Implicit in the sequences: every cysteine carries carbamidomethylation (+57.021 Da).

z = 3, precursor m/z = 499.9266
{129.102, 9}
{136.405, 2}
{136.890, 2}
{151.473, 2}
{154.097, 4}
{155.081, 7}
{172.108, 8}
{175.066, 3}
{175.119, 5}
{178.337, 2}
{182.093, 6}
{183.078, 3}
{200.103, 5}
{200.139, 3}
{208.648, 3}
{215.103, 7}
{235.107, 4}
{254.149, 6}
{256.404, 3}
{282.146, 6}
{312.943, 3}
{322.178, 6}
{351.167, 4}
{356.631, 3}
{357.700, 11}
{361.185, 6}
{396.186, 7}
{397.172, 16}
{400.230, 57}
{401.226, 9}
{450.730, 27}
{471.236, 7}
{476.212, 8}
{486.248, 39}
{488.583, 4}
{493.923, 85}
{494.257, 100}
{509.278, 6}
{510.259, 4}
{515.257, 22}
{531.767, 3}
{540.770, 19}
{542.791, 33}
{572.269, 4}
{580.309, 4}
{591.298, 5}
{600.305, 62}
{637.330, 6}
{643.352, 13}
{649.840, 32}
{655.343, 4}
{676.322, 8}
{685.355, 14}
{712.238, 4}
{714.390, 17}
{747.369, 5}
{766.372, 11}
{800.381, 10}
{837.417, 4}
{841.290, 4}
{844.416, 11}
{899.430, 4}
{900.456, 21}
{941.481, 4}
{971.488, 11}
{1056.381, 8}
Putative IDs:
* QAVDLAGEAKN[Deamidated]PQR: 0.99
PTMs: deamidation on N11 | Mass error: -0.2 ppm | Explained intensity: 81% | From protein: Aspartate-proton symporter (yveA1, A0A0D8FWH4) | Protein positions: 221-234 | Neutral mass: 1496.758 Da
Ion assignments:
a_2 172.108
y_1 175.119
b_2-H2O 182.093
b_2-NH3 183.078
b_2 200.103
internal-AK 200.139
internal-VD 215.103
b_3-NH3 282.146
y_5 2+ 322.178
y_6 2+ 357.700
b_4-H2O 396.186
b_4-NH3 397.172
y_3 400.230
y_8 2+ 450.730
y_9 2+ 486.248
parent-H2O 3+ 493.923
parent-NH3 3+ 494.257
b_5-H2O 509.278
b_5-NH3 510.259
y_4 515.257
b_11-H2O 2+ 540.770
y_10 2+ 542.791
b_6-H2O 580.309
y_11-H2O 2+ 591.298
y_11 2+ 600.305
b_7-H2O 637.330
y_5 643.352
y_12 2+ 649.840
b_7 655.343
y_13 2+ 685.355
y_6 714.390
b_8-H2O 766.372
b_9-H2O 837.417
y_8 900.456
y_9 971.488

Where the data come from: Organism: Ferrimicrobium acidiphilum DSM 19497. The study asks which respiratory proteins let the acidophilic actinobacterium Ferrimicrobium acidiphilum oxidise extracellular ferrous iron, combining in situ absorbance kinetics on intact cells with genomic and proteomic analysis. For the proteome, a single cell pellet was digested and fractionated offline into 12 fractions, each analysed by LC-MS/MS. enzyme=trypsin. Peptides were fragmented with HCD and the spectra were recorded on Orbitrap Fusion.